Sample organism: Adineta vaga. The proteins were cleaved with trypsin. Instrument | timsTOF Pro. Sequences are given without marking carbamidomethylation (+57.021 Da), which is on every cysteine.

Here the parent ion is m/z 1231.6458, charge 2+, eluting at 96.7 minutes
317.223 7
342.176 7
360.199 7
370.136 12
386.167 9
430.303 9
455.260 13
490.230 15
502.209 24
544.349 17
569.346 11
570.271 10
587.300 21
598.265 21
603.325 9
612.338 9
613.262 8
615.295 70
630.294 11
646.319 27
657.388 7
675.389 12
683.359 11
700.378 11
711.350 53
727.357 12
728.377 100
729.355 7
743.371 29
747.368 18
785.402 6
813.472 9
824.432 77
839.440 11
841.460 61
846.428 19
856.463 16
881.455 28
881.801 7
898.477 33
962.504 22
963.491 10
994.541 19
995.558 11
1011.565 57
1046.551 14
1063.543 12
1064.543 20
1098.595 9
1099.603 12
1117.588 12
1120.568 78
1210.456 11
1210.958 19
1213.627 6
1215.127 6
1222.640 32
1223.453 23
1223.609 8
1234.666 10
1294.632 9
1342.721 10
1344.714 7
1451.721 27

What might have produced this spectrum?
ICNNLLLGISMIGTSEAMNLGIK
Assignment confidence: 98%

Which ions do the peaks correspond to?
[(317.223, "y3"), (342.176, "NNL internal"), (430.303, "y4"), (455.260, "NNLL internal"), (502.209, "b4"), (544.349, "y5"), (587.300, "a5"), (598.265, "b5-NH3"), (615.295, "b5"), (675.389, "y6"), (700.378, "a6"), (711.350, "b6-NH3"), (728.377, "b6"), (824.432, "b7-NH3"), (841.460, "b7"), (881.455, "b8-NH3"), (898.477, "b8"), (962.504, "y9"), (994.541, "b9-NH3"), (1011.565, "b9"), (1063.543, "y10"), (1098.595, "b10"), (1120.568, "y11"), (1222.640, "p-H2O^2"), (1342.721, "b12"), (1451.721, "y14")]
Apparently also in the isolation window: QAADMILLDDNFASIVTGVEEGR, charge 2, m/z 1232.61; its peaks: b4 386.167, y4 490.230, b6 630.294, y6 646.319, b7 743.371, y7 747.368, y8 846.428, b8 856.463, y10 1046.551, y11 1117.588